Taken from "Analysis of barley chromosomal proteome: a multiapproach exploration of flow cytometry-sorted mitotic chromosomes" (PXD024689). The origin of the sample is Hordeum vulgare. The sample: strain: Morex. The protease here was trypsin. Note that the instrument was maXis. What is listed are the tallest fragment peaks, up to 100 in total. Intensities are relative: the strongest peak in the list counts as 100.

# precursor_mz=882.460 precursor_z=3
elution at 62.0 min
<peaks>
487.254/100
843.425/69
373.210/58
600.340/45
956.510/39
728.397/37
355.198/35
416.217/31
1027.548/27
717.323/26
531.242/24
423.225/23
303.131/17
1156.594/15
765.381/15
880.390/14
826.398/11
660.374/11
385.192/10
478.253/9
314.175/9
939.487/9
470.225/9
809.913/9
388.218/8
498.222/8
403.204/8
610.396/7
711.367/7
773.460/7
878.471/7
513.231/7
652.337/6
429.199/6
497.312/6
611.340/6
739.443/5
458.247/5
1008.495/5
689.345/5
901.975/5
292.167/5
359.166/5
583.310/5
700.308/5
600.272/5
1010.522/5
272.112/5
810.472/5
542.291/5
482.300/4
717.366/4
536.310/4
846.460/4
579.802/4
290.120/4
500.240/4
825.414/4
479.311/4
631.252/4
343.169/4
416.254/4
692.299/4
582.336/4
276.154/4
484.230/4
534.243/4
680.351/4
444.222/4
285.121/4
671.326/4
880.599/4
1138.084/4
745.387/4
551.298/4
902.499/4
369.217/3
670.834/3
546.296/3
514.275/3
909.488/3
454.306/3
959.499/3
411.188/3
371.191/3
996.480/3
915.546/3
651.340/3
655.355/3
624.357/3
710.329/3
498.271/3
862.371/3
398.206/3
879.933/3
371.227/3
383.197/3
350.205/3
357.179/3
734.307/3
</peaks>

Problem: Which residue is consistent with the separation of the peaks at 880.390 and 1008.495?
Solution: gap=128.105; residue=lysine (K); residue mass=128.095

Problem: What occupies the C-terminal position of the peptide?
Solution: Lysine [K].

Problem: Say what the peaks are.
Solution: 373.210 y3; 487.254 y4; 600.340 y5; 728.397 y6; 843.425 y7; 956.510 y8; 1027.548 y9; 514.275 y9^2+; 1156.594 y10; 303.131 b3; 416.217 b4; 531.242 b5; 717.323 b6; 880.390 b7; 1008.495 b8; 745.387 b13^2+; 809.913 b14^2+; 901.975 b16^2+; 959.499 b17^2+; 355.198 y3-18; 470.225 y4-17; 583.310 y5-17; 711.367 y6-17; 825.414 y7-18; 826.398 y7-17; 939.487 y8-17; 1010.522 y9-17; 285.121 b3-18; 398.206 b4-18; 513.231 b5-18; 862.371 b7-18; 388.218 a4; 292.167 internal YK; 314.175 internal LEA; 357.179 internal LDQ; 369.217 internal GPTL; 429.199 internal EALD

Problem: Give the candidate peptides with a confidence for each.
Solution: STNLDWYKGPTLLEALDQINEPK
How sure: confident

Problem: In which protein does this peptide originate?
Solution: Elongation factor 1-alpha (LOC123448936, A0A8I6XKZ1), residues 205 to 227 (not unique: other genes encoding it, 1).